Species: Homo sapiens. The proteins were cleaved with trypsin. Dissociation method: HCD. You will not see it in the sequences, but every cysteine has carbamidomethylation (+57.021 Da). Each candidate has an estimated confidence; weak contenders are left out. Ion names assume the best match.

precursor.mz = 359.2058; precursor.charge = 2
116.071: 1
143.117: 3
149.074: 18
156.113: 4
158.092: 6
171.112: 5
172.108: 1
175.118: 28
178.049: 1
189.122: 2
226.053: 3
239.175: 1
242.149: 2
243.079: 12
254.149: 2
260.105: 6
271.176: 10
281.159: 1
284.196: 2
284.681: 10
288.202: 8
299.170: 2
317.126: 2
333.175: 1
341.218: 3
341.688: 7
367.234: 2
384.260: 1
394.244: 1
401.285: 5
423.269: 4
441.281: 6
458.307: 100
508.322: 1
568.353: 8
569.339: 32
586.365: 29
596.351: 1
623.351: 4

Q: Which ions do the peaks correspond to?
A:
- y4, 458.307
- y5-17, 569.339
- y5, 586.365
- y1, 175.118
- b2-17, 243.079
- y2-17, 271.176
- y2, 288.202
- b2, 260.105
- y4-17, 441.281
- y1-17, 158.092
- int(GL), 171.112
- y3, 401.285
- int(GL-28), 143.117
- int(QGL), 299.170
- int(GLL), 284.196
- b3, 317.126
- y3-17, 384.260

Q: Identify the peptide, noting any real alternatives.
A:
* MQGLLR (confidence 99%)

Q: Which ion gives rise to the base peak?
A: Peak at m/z 458.307, assigned y4: the last 4 residues (GLLR), charge 1+.

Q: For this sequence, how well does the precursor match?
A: We calculate m/z 359.2074, so the error is -4.6 ppm.